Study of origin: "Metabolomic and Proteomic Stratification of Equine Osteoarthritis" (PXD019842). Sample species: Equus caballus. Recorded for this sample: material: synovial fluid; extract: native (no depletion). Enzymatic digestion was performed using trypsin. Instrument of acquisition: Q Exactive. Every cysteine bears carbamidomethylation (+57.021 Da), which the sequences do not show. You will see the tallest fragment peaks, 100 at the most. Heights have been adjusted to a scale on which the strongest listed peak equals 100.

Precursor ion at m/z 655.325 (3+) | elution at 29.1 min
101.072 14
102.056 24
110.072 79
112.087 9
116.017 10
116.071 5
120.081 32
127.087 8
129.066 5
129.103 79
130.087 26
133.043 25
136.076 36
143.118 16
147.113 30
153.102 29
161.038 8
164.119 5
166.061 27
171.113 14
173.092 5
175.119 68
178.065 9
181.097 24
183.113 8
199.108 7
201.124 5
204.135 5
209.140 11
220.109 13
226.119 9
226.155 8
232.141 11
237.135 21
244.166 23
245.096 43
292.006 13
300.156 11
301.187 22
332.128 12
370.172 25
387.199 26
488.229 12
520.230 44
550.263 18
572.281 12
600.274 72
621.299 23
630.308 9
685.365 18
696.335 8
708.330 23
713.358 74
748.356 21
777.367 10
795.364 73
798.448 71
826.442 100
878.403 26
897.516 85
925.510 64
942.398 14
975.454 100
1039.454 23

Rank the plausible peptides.
RGEQELLVPM(ox)SSAYPDR
Confidence: very high

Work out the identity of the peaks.
175.119 -> y1; 387.199 -> y3; 550.263 -> y4; 621.299 -> y5; 708.330 -> y6; 795.364 -> y7; 942.398 -> y8; 1039.454 -> y9; 520.230 -> y9^2; 600.274 -> b5; 713.358 -> b6; 826.442 -> b7; 925.510 -> b8; 370.172 -> y3-NH3; 878.403 -> y8-CH4SO; 975.454 -> y9-CH4SO; 488.229 -> y9-CH4SO^2; 696.335 -> b6-NH3; 572.281 -> a5; 685.365 -> a6; 798.448 -> a7; 897.516 -> a8; 332.128 -> int PM(ox)S; 101.072 -> imm(Q); 102.056 -> imm(E); 112.087 -> imm(R-NH3); 136.076 -> imm(Y)

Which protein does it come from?
Alpha-1-B glycoprotein (A1BG, F6VJR6), residues 248 to 264.